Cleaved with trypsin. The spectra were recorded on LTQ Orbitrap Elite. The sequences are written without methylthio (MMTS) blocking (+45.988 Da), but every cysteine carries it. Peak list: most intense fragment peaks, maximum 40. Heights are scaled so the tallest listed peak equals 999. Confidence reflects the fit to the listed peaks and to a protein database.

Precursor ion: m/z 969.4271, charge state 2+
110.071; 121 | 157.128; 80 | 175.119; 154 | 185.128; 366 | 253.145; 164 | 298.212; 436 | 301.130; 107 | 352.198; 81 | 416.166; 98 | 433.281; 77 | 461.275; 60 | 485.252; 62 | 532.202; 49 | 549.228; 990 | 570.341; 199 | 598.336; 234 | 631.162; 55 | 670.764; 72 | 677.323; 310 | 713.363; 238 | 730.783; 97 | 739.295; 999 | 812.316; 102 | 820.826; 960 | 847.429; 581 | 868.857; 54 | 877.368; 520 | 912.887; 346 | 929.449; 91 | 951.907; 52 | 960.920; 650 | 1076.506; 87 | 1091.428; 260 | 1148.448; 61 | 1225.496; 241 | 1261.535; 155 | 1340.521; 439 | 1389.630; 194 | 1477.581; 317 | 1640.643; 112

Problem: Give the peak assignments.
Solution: 110.071 (immonium H), 175.119 (y1+), 185.128 (b2+), 298.212 (b3+), 301.130 (internal YH), 433.281 (a4+), 461.275 (b4+), 485.252 (internal AIYH), 532.202 (y4-NH3+), 549.228 (y4+), 570.341 (a5+), 598.336 (b5+), 670.764 (y11++), 677.323 (y5+), 713.363 (b6+), 730.783 (y12-NH3++), 739.295 (y12++), 812.316 (y13-NH3++), 820.826 (y13++), 847.429 (y7+), 868.857 (y14-NH3++), 877.368 (y14++), 912.887 (y15++), 960.920 (p-NH3++), 1076.506 (y9+), 1091.428 (b9+), 1148.448 (b10+), 1225.496 (y10+), 1261.535 (b11+), 1340.521 (y11+), 1389.630 (b12+), 1477.581 (y12+), 1640.643 (y13+)

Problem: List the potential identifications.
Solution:
  IAIYHDCNDGIKPCQR (prob. 0.99)

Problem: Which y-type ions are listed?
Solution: y1, y4, y5, y7, y9, y10, y11, y12, y13, y14 and y15.

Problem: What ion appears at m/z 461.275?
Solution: Ion: b4+. m/z: 461.275. Corresponds to the first 4 residues (IAIY), charge 1+.

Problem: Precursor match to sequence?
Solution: Using the theoretical m/z of 969.4281, one obtains an error of -1.0 ppm.